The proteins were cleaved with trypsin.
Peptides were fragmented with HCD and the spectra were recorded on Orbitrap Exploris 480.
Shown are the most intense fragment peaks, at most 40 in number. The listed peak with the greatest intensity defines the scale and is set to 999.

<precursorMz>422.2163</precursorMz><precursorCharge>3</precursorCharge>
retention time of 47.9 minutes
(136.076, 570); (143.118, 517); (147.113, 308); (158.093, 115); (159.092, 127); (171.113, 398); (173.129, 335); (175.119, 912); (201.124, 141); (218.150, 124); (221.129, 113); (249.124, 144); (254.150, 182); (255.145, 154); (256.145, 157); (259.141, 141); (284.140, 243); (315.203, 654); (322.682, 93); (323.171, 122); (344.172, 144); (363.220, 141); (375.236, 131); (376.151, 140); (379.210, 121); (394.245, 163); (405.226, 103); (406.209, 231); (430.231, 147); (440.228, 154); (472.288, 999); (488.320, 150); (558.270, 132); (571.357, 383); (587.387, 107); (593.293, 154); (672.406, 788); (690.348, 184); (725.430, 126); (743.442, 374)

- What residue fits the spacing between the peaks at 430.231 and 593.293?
  The step is 163.062; tyrosine (Y) has residue mass 163.063 and matches it.

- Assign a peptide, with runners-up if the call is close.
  {"YKPWPYDPAK": "99%"}

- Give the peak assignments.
  imm(Y): 136.076
y1: 147.113
imm(W): 159.092
y2-NH3: 201.124
y2: 218.150
y3: 315.203
PYD internal: 376.151
y4: 430.231
b4-NH3: 558.270
y5: 593.293
y6: 690.348

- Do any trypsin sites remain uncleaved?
  Missed sites: 0.

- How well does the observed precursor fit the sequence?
  Calculated m/z: 422.2169; error: -1.4 ppm.

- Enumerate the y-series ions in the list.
  y1, y2, y3, y4, y5 and y6.

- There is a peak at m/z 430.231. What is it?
  At m/z 430.231 the ion is y4, which denotes the last 4 residues (DPAK), charge 1+.